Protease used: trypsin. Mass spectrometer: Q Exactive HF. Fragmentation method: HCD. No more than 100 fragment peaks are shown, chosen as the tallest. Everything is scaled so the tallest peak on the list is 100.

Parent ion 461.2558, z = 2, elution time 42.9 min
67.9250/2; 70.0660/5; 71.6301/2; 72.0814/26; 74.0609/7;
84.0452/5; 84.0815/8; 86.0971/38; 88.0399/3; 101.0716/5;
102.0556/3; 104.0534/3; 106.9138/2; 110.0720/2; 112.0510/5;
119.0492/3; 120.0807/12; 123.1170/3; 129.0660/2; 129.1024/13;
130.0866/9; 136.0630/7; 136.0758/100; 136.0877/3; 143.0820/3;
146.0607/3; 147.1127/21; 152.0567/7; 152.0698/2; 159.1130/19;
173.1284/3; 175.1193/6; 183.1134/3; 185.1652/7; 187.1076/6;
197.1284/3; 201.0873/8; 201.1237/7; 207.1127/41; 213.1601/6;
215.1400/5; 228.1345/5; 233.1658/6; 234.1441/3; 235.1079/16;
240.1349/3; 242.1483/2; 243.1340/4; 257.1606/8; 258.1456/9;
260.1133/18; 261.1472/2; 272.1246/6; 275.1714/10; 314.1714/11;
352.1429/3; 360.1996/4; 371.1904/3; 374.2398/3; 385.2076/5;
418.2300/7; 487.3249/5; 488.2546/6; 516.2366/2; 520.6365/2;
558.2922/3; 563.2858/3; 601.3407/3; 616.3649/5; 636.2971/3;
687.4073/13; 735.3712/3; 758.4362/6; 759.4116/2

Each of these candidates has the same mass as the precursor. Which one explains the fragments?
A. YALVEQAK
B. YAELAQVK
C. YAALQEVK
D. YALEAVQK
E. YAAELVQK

E, YAAELVQK. The number of matched b and y ions is 4 for A, 5 for B, 5 for C, 6 for D and 8 for E.

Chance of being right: 0.99
Marked peaks:
immonium V	72.08
immonium E-H2O	84.05
immonium K-NH3	84.08
immonium L/I	86.10
immonium Q	101.07
immonium E	102.06
y1-H2O	129.10
y1-NH3	130.09
immonium Y	136.08
internal AA	143.08
y1	147.11
internal LV-CO	185.17
internal AE	201.09
a2	207.11
internal LV	213.16
internal EL-CO	215.14
internal VQ	228.13
b2	235.11
internal EL	243.13
y2-H2O	257.16
y2-NH3	258.15
internal AAE	272.12
y2	275.17
internal AEL	314.17
y3	374.24
internal AAEL	385.21
y4	487.32
y5	616.36
y6	687.41
y7	758.44